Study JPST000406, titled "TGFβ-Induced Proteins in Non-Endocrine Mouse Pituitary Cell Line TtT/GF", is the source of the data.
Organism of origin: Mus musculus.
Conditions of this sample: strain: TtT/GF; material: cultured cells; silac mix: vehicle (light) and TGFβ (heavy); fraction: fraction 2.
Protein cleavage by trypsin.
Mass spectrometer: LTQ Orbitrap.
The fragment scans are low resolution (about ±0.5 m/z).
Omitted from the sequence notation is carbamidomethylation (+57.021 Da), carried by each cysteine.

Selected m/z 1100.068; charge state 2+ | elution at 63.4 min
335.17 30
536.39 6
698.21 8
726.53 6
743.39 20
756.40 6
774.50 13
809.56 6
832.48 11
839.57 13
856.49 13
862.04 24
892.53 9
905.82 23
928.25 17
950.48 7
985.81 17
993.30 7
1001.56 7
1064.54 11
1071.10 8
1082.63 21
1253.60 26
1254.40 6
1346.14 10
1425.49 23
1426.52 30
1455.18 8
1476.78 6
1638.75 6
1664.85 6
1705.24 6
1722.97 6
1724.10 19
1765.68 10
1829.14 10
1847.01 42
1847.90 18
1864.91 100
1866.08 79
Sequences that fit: {"IIYSPTVGDPIDEYTTVPGR(+6)": "90%"}
PTMs: a heavy SILAC label on R20 | Formula: C93[13C]6H153N23O33 | Calculated monoisotopic mass: 2198.1202 Da | Cleavages seen: 7 of 19 | Residues whose order the peaks leave open: I1-Y3, P5-V7, G8-D9, P10-T15, P18-R20
Marked peaks:
335.17 30 y3
536.39 6 ?
698.21 8 ?
726.53 6 ?
743.39 20 ?
756.40 6 b7-18
774.50 13 b7
809.56 6 ?
832.48 11 ?
839.57 13 ?
856.49 13 ?
862.04 24 y16(2+)
892.53 9 ?
905.82 23 y17(2+)
928.25 17 y8 or b9-18
950.48 7 ?
985.81 17 ?
993.30 7 ?
1001.56 7 ?
1064.54 11 ?
1071.10 8 ?
1082.63 21 ?
1253.60 26 y11
1254.40 6 ?
1346.14 10 ?
1425.49 23 y13
1426.52 30 ?
1455.18 8 ?
1476.78 6 ?
1638.75 6 ?
1664.85 6 b15
1705.24 6 ?
1722.97 6 y16
1724.10 19 ?
1765.68 10 b16
1829.14 10 ?
1847.01 42 b17-18
1847.90 18 b17-18 13C
1864.91 100 b17
1866.08 79 b17 13C